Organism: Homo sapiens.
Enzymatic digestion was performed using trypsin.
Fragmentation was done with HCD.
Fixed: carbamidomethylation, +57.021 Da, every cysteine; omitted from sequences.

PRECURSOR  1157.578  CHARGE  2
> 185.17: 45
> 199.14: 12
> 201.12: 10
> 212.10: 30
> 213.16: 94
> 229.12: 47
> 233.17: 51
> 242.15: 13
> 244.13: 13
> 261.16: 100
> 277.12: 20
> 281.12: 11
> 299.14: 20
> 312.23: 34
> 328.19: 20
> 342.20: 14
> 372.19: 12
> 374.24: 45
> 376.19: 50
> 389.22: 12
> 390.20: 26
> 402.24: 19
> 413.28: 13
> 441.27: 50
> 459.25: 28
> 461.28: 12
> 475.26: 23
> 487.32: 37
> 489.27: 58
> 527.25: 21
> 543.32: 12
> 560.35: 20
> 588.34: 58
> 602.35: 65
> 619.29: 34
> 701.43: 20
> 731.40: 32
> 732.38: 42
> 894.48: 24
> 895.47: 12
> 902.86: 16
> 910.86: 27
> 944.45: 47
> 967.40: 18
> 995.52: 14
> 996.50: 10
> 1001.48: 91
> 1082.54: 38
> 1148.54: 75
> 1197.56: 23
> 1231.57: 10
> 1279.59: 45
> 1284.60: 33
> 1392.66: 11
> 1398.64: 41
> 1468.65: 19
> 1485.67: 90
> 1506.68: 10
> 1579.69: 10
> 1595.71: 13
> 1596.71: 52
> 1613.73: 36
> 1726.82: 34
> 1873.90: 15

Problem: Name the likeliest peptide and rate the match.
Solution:
1. IVVEFLQSNSDSTYEDLINK 0.99

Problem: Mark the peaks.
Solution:
a2 185.17
int. VV 199.14
int. VE-28 201.12
b2 213.16
int. VE 229.12
int. LQ 242.15
y2-17 244.13
y2 261.16
int. EF 277.12
b3 312.23
int. VVE 328.19
int. DLI 342.20
int. EFL-18 372.19
y3 374.24
int. VEF 376.19
int. FLQ 389.22
int. EFL 390.20
a4 413.28
b4 441.27
int. VVEF 475.26
y4 487.32
int. VEFL 489.27
a5 560.35
b5 588.34
y5 602.35
b6 701.43
y6 731.40
y9 1082.54
y10 1197.56
y11 1284.60
y12 1398.64
y13-17 1468.65
y13 1485.67
y14-18 1595.71
y14-17 1596.71
y14 1613.73
y15 1726.82
y16 1873.90

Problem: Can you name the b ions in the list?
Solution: b2, b3, b4, b5 and b6.

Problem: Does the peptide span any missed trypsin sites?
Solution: There are none.

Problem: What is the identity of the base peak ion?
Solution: Peak at m/z 261.16, assigned y2: the last 2 residues (NK), charge 1+.

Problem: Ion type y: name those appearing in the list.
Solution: y2, y3, y4, y5, y6, y9, y10, y11, y12, y13, y14, y15 and y16.